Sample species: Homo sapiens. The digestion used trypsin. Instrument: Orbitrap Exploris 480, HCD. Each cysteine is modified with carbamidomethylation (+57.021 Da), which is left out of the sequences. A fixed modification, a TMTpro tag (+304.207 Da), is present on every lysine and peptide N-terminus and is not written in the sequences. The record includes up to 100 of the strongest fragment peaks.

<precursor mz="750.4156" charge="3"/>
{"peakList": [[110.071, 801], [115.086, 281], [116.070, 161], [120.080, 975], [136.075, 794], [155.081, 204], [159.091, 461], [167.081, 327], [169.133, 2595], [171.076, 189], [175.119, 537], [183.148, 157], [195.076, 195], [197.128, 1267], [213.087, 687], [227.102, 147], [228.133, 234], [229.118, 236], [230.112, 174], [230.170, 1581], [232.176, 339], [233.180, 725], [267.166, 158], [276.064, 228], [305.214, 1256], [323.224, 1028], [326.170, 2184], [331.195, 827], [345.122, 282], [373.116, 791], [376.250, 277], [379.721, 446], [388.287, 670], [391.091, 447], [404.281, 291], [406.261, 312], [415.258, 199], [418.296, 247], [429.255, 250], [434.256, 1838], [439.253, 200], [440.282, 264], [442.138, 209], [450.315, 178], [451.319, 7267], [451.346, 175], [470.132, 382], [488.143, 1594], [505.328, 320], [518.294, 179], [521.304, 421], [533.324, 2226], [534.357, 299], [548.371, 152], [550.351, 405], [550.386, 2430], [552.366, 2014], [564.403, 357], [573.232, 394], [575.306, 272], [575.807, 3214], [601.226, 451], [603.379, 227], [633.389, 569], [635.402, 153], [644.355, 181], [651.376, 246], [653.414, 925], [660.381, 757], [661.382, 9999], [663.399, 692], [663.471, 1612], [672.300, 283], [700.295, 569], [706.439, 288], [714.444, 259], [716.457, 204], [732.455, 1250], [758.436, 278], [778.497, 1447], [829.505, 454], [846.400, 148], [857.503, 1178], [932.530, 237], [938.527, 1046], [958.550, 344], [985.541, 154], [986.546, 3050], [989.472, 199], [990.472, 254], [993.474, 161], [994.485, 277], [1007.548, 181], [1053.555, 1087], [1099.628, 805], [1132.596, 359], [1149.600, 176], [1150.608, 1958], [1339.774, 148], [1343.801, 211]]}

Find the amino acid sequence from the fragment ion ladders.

The precursor's neutral mass is 2248.225 Da, given m/z 750.4156 and charge 3+.

With water plus a proton (19.018) as the starting point, the y ladder from the C-terminus reads:
y1 451.319: +432.301 = K(+304.21)
y2 550.386: +99.067 = V
y3 663.471: +113.085 = L/I
y4 778.497: +115.026 = a gap consistent with D
y5 938.527: +160.030 = C(+57.02)
y6 1053.555: +115.028 = a gap consistent with D
y7 1150.608: +97.053 = P
Delta mass, final y ion to intact peptide (MH+): 1098.62 = residues not identified by this step

b ions: N-terminus first, starting mass one proton (1.007):
b1 434.256: +433.249 = E with the terminal +304.21
b2 533.324: +99.068 = V
b3 661.382: +128.058 = Q
b4 758.436: +97.054 = P
b5 857.503: +99.067 = V
b6 986.546: +129.043 = E
b7 1099.628: +113.082 = L/I

Combined: EVQPVELP(115.028 Da)C(115.026 Da)LVK. These steps give only the mass of each gap. Any L could be I.

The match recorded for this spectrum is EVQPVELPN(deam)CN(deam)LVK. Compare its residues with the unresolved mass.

The gap of 115.028 is N(deam), calculated 115.027.
The gap of 115.026 is N(deam), calculated 115.027.
Calculated mass 2248.227 Da; observed 2248.225 Da.

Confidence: 0.99
Peak annotations:
ion	m/z
PV-CO internal	169.133
PV internal	197.128
PN(deam) internal	213.087
VQ internal	228.133
VE internal	229.118
N(deam)C internal	276.064
intact tag	305.214
PVE internal	326.170
PN(deam)C internal	373.116
N(deam)CN(deam) internal	391.091
a1	406.261
b1	434.256
PVEL internal	439.253
y1	451.319
PN(deam)CN(deam) internal	488.143
a2	505.328
b2	533.324
y2	550.386
y7^2+	575.807
PN(deam)CN(deam)L internal	601.226
a3	633.389
b3-NH3	644.355
b3	661.382
y3	663.471
PN(deam)CN(deam)LV internal	700.295
b4	758.436
y4	778.497
a5	829.505
b5	857.503
y5	938.527
a6	958.550
b6	986.546
y6	1053.555
b7	1099.628
y7	1150.608